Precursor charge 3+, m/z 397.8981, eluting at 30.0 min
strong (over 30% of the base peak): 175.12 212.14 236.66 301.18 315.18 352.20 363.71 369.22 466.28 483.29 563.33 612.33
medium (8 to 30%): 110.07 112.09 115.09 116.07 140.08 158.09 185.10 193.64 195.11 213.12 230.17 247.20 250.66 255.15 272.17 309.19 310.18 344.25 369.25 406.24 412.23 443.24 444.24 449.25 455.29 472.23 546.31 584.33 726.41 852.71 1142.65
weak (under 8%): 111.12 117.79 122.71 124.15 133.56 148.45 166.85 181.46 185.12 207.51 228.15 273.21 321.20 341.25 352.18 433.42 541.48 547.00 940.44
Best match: (tmt)-RNEPPPPR
Reliability: 99%
Molecular formula: C49[13C]4H87N16[15N]O14
Monoisotopic mass: 1190.6723 Da
Bond coverage: 7 of 7
Protein: SAFB-like transcription modulator (SLTM, Q9NWH9)
Annotated peaks:
m/z 175.12: y1
m/z 272.17: y2
m/z 369.22: y3
m/z 185.12: y3^2
m/z 466.28: y4
m/z 563.33: y5
m/z 193.64: b1^2
m/z 250.66: b2^2
m/z 315.18: b3^2
m/z 726.41: b4
m/z 363.71: b4^2
m/z 412.23: b5^2
m/z 158.09: y1-NH3
m/z 255.15: y2-NH3
m/z 352.20: y3-NH3
m/z 449.25: y4-NH3
m/z 546.31: y5-NH3
m/z 483.29: b2-NH3
m/z 612.33: b3-NH3
m/z 195.11: int PP
m/z 112.09: imm R-NH3
m/z 230.17: intact tag

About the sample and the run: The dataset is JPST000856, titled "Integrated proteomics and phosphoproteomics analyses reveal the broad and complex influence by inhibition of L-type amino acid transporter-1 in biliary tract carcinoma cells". Origin (species): Homo sapiens. Experimental condition: strain: KKU-100; material: biliary tract cancer cells; extract: whole proteome. Protease: trypsin. Recorded on Q Exactive.